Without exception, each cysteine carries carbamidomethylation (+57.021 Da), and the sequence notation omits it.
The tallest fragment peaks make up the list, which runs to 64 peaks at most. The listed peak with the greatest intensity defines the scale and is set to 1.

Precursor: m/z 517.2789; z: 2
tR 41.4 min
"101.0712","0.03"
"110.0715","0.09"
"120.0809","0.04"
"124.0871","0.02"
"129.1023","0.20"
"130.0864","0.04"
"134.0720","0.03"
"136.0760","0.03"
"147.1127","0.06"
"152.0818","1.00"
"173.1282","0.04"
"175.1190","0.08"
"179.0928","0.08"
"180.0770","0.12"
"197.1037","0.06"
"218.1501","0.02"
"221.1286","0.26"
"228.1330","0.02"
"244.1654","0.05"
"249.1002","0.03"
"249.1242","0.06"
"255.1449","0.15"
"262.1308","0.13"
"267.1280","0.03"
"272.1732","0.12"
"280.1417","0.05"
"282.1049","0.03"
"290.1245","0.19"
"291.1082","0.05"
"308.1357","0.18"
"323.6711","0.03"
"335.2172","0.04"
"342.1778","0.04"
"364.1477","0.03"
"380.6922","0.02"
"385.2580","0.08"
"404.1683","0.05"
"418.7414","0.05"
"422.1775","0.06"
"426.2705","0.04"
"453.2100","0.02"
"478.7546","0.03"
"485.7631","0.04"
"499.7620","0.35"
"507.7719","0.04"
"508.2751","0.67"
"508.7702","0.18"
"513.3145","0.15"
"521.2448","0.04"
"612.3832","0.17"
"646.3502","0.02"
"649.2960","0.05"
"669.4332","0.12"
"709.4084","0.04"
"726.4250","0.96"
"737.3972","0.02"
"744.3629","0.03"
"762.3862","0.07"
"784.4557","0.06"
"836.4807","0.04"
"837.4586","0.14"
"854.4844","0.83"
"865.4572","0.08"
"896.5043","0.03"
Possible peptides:
1. (ac)-HQNVQLPR [very high]
Elemental formula: C44H72N16O13
Intensity explained: 70%
Organism: Homo sapiens
Observed mass: 1032.543 Da
Residues whose order the peaks leave open: none
Labelled peaks: 152.0818 = a1, 726.4250 = y6, 854.4844 = y7, 508.2751 = prec-H2O++, 290.1245 = b2-H2O, 508.7702 = prec-NH3++, 308.1357 = b2, 612.3832 = y5, 513.3145 = y4, 255.1449 = y2-NH3, 837.4586 = y7-NH3, 272.1732 = y2, 180.0770 = b1, 110.0715 = Imm-H, 385.2580 = y3, 175.1190 = y1, 762.3862 = b6, 422.1775 = b3, 280.1417 = a2, 404.1683 = b3-H2O, 291.1082 = b2-NH3, 521.2448 = b4, 342.1778 = internal QNV, 101.0712 = Imm-Q, 228.1330 = internal VQ

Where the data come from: Taxonomy: Homo sapiens. The sample was digested using trypsin. For these spectra the fragmentation method was HCD.